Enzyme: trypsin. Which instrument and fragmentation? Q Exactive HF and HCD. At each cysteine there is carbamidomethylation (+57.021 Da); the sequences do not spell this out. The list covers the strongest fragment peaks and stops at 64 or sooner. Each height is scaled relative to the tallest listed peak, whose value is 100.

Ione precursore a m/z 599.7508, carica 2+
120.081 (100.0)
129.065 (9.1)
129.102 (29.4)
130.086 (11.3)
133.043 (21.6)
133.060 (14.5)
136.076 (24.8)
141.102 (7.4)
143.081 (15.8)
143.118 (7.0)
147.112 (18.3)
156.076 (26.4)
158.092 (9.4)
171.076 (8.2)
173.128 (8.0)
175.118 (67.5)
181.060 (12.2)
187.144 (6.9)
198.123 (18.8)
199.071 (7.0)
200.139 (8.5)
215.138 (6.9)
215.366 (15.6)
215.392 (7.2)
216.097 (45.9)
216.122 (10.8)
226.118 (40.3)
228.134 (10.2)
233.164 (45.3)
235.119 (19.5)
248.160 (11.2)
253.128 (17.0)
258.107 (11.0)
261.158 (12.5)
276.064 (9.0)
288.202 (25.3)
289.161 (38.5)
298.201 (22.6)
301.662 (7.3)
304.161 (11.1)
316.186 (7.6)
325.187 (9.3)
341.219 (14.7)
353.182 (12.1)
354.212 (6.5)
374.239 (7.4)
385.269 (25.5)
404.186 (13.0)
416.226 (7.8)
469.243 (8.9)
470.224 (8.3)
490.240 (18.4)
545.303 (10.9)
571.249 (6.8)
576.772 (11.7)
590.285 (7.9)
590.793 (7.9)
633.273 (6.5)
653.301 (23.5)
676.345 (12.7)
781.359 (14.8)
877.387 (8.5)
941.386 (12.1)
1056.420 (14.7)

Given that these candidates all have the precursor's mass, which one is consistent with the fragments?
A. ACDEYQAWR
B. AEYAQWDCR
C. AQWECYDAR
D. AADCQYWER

The answer is D.

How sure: 99%
Marked peaks: y1 = 175.12, y2 = 304.16, y3 = 490.24, y4 = 653.30, y5 = 781.36, y6 = 941.39, y7 = 1056.42, b2 = 143.08, b3 = 258.11, y1-17 = 158.09, imm C(cam) = 133.04, imm Y = 136.08